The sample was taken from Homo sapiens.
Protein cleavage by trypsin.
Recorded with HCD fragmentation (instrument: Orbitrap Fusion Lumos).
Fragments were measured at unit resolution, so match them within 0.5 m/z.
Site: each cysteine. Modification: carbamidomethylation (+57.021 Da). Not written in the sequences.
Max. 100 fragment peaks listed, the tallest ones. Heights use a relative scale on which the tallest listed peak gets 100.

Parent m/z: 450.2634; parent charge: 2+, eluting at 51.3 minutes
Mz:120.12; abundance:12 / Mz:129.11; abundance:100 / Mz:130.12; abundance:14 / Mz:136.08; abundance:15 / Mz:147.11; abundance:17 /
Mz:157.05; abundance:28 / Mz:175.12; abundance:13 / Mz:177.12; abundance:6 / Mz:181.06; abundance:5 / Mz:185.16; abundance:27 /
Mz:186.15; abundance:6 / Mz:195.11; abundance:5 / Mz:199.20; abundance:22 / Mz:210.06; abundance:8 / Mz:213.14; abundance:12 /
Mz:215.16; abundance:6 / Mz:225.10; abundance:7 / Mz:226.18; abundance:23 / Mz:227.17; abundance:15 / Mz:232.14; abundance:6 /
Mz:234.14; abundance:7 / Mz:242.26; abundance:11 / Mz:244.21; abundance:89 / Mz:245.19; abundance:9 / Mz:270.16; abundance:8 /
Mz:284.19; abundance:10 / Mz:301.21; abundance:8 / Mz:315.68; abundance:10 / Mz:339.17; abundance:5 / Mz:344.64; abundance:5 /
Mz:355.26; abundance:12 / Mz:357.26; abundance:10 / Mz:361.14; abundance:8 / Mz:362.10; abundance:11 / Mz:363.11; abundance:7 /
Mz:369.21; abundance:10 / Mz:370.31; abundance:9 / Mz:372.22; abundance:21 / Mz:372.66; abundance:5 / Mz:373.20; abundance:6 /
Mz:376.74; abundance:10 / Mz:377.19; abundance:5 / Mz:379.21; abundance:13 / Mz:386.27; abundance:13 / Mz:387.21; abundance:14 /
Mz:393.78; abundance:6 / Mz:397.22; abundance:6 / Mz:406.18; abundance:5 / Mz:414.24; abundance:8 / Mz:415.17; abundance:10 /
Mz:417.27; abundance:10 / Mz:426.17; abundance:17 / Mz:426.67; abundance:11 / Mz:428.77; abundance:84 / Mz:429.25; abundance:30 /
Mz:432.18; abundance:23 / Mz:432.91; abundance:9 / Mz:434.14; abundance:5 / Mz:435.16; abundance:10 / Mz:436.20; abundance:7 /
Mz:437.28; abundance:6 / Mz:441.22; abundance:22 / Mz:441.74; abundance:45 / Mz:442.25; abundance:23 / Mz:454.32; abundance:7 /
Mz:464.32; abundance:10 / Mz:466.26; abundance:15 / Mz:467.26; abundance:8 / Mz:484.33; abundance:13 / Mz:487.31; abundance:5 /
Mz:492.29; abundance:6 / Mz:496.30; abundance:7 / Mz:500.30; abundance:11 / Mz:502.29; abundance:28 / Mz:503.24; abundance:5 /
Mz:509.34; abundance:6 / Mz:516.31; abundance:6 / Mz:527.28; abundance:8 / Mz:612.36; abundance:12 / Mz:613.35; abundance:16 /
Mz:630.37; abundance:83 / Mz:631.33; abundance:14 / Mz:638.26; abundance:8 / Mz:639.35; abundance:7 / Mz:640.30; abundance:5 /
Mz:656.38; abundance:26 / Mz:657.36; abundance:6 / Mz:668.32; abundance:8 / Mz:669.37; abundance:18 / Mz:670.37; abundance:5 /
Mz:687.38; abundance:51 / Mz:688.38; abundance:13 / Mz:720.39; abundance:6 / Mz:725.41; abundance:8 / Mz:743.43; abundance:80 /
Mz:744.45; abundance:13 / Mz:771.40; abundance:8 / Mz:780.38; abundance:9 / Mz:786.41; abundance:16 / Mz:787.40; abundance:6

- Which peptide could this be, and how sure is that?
  * (+43.01)-ILKEEPK [highly likely]

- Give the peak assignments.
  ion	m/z
a1	129.11
y1	147.11
b1	157.05
y2-H2O	226.18
a2	242.26
y2	244.21
b2	270.16
y5^2	315.68
y3-H2O	355.26
y6^2	372.22
y3	373.20
parent-H2O^2	441.74
y4	502.29
y4 13C	503.24
b4-H2O	509.34
b4	527.28
y5-H2O	612.36
y5-NH3	613.35
y5	630.37
y5 13C	631.33
b5	656.38
b5 13C	657.36
y6-H2O or a6	725.41
y6	743.43
y6 13C	744.45

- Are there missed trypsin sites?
  1 missed, following K3.

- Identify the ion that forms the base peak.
  What appears at m/z 129.11 is a1, namely the first residue (I), charge 1+, minus CO.

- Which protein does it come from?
  Ataxin-2-like protein (ATXN2L, Q8WWM7), residues 571 to 577.